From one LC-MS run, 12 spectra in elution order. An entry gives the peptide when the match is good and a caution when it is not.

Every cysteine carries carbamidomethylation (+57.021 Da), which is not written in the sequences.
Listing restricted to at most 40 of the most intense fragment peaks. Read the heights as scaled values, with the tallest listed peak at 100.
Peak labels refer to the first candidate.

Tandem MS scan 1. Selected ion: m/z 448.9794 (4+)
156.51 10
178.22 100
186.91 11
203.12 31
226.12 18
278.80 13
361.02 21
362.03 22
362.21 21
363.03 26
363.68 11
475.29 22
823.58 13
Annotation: {"362.21": "y3 +SQK", "475.29": "y4 +I", "203.12": "a2"}
Best candidate: MVDKMDQDLK[+114.0429]ISQK
How sure: 40%
Lower-ranked matches: MVDK[+114.0429]MDQDLKISQK 15%
Too few site-determining ions to place the modification firmly.

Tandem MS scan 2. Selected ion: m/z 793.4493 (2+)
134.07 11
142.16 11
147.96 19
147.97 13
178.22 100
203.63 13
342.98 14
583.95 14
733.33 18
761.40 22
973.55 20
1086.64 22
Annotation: {"761.40": "y7", "973.55": "y9 +LV", "1086.64": "y10 +L"}
Best candidate: GEK[+114.0429]ALLVSANQTLK
How sure: 60%
Lower-ranked matches: -

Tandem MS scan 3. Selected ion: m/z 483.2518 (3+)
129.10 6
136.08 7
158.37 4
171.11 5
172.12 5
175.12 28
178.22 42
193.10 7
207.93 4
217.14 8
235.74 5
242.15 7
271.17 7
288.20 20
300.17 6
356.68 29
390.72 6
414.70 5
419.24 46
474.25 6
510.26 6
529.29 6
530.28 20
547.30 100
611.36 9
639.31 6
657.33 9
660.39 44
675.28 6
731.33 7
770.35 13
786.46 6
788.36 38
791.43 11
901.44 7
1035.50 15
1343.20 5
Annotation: {"175.12": "y1 +R", "288.20": "y2 +I", "419.24": "y3 +M", "547.30": "y4 +Q", "660.39": "y5 +L", "791.43": "y6 +M", "1035.50": "y8 +DE", "171.11": "b2 +IG", "788.36": "b6", "901.44": "b7 +L", "271.17": "y2-NH3", "530.28": "y4-NH3", "639.31": "b5-H2O", "770.35": "b6-H2O", "242.15": "internal LQ", "300.17": "internal GK[+114.0429]"}
Best candidate: IGK[+114.0429]DEMLQMIR
How sure: 99%
Lower-ranked matches: -
Theoretical neutral mass: 1446.7323 Da; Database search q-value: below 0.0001; Organism: Homo sapiens

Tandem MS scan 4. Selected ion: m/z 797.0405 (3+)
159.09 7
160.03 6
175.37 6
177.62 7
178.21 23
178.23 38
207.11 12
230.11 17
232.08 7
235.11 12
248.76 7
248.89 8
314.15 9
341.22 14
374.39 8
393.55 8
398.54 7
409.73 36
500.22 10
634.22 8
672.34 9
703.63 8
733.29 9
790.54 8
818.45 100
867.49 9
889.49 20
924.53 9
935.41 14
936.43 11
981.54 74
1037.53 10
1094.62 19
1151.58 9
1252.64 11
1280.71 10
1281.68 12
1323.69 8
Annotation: {"818.45": "y6", "409.73": "y6++", "889.49": "y7 +A", "1151.58": "y9 +DF", "1252.64": "y10 +T", "1323.69": "y11 +A", "235.11": "b2 +YA", "935.41": "b9", "733.29": "b7-NH3", "207.11": "a2"}
Best candidate: YAACNAVGQMATDFAPGFQK[+114.0429]K
How sure: 65%
Lower-ranked matches: YAACNAVGQMATDFAPGFQKK[+114.0429] 25%
Too few site-determining ions to place the modification firmly.
Organism: Homo sapiens
Further peaks fit a co-eluting peptide: GGAGAWLGGPAASLSPPK (2+), giving b5 314.15, y3 341.22, b6 500.22, y9 867.49, y11 981.54, y12 1094.62, y13 1280.71

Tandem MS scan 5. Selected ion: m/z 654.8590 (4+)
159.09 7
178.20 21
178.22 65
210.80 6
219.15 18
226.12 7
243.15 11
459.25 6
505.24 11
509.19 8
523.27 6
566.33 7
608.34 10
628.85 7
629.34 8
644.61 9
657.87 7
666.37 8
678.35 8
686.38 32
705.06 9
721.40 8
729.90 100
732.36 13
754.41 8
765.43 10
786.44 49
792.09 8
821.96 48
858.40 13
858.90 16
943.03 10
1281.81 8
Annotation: {"608.34": "y10++", "657.87": "y11++ +V", "686.38": "y12++ +G", "729.90": "y13++ +S", "786.44": "y14++ +L", "821.96": "y15++ +A", "943.03": "y16++ +K[+114.0429]", "792.09": "y20+++", "243.15": "b2 +NK", "505.24": "b4 +FD", "732.36": "b6 +VQ", "523.27": "b8++ +K[+114.0429]A", "721.40": "y13-NH3++", "226.12": "b2-NH3"}
Best candidate: NKFDVQK[+114.0429]ALSGVLEQDRVQSLK
How sure: 90%
Lower-ranked matches: -
Theoretical neutral mass: 2615.4031 Da; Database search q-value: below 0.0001; Organism: Homo sapiens

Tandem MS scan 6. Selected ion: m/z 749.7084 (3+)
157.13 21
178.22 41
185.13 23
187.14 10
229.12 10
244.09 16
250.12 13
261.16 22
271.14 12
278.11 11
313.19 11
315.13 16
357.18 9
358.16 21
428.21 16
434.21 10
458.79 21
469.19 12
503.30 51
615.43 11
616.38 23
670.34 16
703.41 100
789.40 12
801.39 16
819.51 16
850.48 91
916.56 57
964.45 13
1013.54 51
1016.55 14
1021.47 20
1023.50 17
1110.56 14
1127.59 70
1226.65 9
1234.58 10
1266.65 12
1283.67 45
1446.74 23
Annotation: {"261.16": "y2 +NK", "503.30": "y3 +K[+114.0429]", "616.38": "y4 +I", "703.41": "y5 +S", "850.48": "y6 +F", "1013.54": "y7 +Y", "1127.59": "y8 +N", "1226.65": "y9 +V", "1283.67": "y10 +G", "1446.74": "y11 +Y", "789.40": "y12++ +M", "185.13": "b2 +IA", "313.19": "b3 +Q", "428.21": "b4 +D", "670.34": "b6 +LE", "801.39": "b7 +M", "964.45": "b8 +Y", "1021.47": "b9 +G", "1234.58": "b11 +VN", "1110.56": "y8-NH3", "1266.65": "y10-NH3", "1023.50": "y16-NH3++", "157.13": "a2", "229.12": "internal DL", "244.09": "internal QD", "250.12": "internal NY-CO", "271.14": "internal GVN", "278.11": "internal NY", "315.13": "internal AQD", "358.16": "internal DLE", "434.21": "internal YGVN"}
Best candidate: IAQDLEMYGVNYFSIK[+114.0429]NK
How sure: 99%
Lower-ranked matches: -
Theoretical neutral mass: 2246.1042 Da; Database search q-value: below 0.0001; Organism: Homo sapiens

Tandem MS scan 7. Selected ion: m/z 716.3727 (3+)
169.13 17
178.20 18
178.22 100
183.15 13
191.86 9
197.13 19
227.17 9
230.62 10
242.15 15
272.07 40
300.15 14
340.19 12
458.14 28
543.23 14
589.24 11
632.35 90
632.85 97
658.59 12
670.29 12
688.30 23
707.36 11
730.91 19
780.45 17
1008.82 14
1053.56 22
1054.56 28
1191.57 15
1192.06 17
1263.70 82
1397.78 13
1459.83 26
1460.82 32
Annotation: {"1053.56": "y8", "1263.70": "y10 +PL", "632.35": "y10++", "1459.83": "y12 +PV", "589.24": "b5", "688.30": "b6 +V", "272.07": "b2-H2O", "458.14": "b4-H2O", "670.29": "b6-H2O", "169.13": "internal VP-CO", "197.13": "internal VP", "632.85": "y10++ isotope", "1054.56": "y8 isotope", "1460.82": "y12 isotope"}
Best candidate: ECEGIVPVPLAEKLYSTK[+114.0429]
How sure: 45%
Lower-ranked matches: ECEGIVPVPLAEK[+114.0429]LYSTK 15%
Too few site-determining ions to place the modification firmly.

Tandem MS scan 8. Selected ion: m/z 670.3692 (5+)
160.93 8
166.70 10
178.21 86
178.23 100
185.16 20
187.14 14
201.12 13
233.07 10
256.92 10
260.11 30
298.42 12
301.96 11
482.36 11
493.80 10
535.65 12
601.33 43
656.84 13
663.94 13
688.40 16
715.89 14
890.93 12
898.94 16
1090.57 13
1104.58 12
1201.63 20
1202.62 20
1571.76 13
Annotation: {"688.40": "y6", "1104.58": "y10", "1201.63": "y11 +P", "601.33": "y11++", "260.11": "b2 +MQ", "201.12": "y2-NH3", "656.84": "y12-H2O++"}
Best candidate: MQIFVK[+114.0429]TLTGKTITLEVEPSDTIENVKAK
How sure: 30%
Lower-ranked matches: MQIFVKTLTGK[+114.0429]TITLEVEPSDTIENVKAK 30%
Too few site-determining ions to place the modification firmly.

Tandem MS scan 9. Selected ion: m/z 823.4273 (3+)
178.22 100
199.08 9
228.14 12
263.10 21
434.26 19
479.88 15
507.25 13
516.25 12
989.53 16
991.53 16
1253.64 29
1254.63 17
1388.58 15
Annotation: {"434.26": "y4", "989.53": "y9", "1253.64": "y11 +TY", "263.10": "b2 +FD", "507.25": "internal K[+114.0429]TY"}
Best candidate: FDVINLAAEK[+114.0429]TYNNLDVSVTK
How sure: 60%
Lower-ranked matches: -

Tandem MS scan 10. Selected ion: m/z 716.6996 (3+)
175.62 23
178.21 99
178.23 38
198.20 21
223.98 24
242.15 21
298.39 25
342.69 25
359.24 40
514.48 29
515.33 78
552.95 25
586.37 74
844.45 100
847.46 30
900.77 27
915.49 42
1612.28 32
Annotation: {"359.24": "y3 +ALR", "515.33": "y5 +GV", "586.37": "y6 +A", "844.45": "y8 +EE", "915.49": "y9 +A"}
Best candidate: YLK[+114.0429]DLVEEEAEEAGVALR
How sure: 90%
Lower-ranked matches: -
Theoretical neutral mass: 2147.0746 Da; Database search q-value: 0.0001; Organism: Homo sapiens

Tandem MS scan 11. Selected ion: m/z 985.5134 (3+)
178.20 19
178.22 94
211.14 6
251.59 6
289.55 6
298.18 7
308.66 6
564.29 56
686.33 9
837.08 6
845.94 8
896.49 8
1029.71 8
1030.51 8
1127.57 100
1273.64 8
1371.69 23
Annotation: {"1030.51": "y9", "1127.57": "y10 +P", "564.29": "y10++", "1371.69": "y12 +PF", "298.18": "b3 +SLP", "211.14": "internal LP"}
Best candidate: SLPLPNDK[+114.0429]TLLYNPFPPTNESDVIR
How sure: 60%
Lower-ranked matches: -

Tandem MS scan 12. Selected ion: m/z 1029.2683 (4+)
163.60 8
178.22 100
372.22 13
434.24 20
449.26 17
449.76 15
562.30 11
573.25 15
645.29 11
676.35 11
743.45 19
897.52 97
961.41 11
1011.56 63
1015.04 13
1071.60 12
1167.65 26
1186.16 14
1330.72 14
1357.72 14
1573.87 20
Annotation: {"434.24": "y4", "743.45": "y7 +PIV", "897.52": "y9 +PG", "449.26": "y9++", "1011.56": "y10 +N", "1167.65": "y12 +GV", "1330.72": "y13 +Y", "562.30": "internal VK[+114.0429]YG"}
Best candidate: QEDKDDLDVTELTNEDLLDQLVK[+114.0429]YGVNPGPIVGTTR
How sure: 35%
Lower-ranked matches: QEDK[+114.0429]DDLDVTELTNEDLLDQLVKYGVNPGPIVGTTR 25%
Too few site-determining ions to place the modification firmly.

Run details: Species: Homo sapiens. The study maps ubiquitylation sites in the ubiquitin ligase mysterin by ubiquitin remnant (K-ε-GG) profiling. HEK293T cells transiently expressed FLAG-tagged wild-type mysterin or its RING finger, RZ finger, ATPase, or combined mutants, or an empty mock control, each in duplicate. Conditions of this sample: strain: HEK293T; material: cells; extract: K-ε-GG ubiquitin remnant peptide enrichment. The digesting enzyme was trypsin. The fragmentation method was HCD, and the measurements were made on Orbitrap Fusion Lumos.